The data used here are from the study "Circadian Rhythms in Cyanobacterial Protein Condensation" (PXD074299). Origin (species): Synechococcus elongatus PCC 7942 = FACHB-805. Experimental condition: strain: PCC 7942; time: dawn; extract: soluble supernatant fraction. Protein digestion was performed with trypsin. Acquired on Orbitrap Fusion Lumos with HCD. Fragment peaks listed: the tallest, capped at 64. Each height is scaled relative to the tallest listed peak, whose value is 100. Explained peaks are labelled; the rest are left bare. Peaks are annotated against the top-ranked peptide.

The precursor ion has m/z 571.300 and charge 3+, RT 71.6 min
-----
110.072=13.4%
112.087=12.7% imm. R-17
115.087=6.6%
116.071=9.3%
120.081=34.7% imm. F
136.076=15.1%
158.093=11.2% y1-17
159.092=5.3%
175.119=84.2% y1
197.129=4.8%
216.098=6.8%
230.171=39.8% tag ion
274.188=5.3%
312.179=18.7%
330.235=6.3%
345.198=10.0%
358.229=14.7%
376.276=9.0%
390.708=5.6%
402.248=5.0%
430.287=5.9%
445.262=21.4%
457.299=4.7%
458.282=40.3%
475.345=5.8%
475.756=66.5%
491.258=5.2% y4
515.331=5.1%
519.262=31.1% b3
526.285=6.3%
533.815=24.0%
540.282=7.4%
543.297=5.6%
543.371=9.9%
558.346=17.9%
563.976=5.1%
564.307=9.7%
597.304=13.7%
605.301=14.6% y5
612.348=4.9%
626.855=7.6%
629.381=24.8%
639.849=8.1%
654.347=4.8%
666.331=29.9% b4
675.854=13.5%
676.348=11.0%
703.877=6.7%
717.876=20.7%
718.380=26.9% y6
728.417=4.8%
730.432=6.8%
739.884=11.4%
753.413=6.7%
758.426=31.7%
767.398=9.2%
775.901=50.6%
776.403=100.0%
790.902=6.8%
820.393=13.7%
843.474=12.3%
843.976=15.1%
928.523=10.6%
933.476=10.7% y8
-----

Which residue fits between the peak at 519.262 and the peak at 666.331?
The gap equals 147.069 and corresponds to phenylalanine (F), which has a residue mass of 147.068.

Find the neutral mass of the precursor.
Taking the proton mass 1.00728 off the m/z and then multiplying by 3 gives 1710.878 Da.

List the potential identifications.
* (+229.16)-SSDFLSQLNTSQR (almost certain)

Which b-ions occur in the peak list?
b3 and b4.

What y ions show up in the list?
y1, y4, y5, y6 and y8.